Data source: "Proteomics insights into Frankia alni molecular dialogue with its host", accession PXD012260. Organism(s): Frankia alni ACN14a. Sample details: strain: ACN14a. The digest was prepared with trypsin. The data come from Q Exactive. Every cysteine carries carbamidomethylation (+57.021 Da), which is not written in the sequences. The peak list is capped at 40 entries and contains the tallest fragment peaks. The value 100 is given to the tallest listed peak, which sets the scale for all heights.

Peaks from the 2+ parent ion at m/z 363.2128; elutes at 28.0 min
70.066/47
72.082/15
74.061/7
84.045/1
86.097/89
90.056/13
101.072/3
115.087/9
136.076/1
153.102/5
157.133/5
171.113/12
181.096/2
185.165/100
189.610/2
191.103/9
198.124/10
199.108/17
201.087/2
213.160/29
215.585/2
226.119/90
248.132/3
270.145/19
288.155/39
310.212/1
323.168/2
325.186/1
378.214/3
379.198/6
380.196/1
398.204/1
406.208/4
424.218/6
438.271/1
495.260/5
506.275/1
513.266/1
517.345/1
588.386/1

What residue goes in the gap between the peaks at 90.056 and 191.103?
Gap of 101.047 observed, consistent with residue mass 101.048 for threonine (T).

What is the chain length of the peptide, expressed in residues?
Its length is 7 residues.

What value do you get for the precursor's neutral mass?
Using (m/z − 1.00728) × 2, the mass is 724.411 Da.

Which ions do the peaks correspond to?
mz,ion
70.066,P immonium
72.082,V immonium
74.061,T immonium
84.045,Q-NH3 immonium
86.097,L/I immonium
90.056,y1
101.072,Q immonium
171.113,internal PT-CO
181.096,internal PT-H2O
185.165,a2
191.103,y2
198.124,internal PQ-CO
199.108,internal PT
213.160,b2
226.119,internal PQ
270.145,y3-H2O
288.155,y3
310.212,b3
325.186,internal VPQ
398.204,y4-H2O
424.218,internal PQPT
438.271,b4
495.260,y5-H2O
513.266,y5

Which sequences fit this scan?
IVPQPTA
Certainty: near certain

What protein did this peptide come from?
Anti-oxydant protein, AhpC/TSA family (FRAAL0302, Q0RTW8), residues 213 to 219.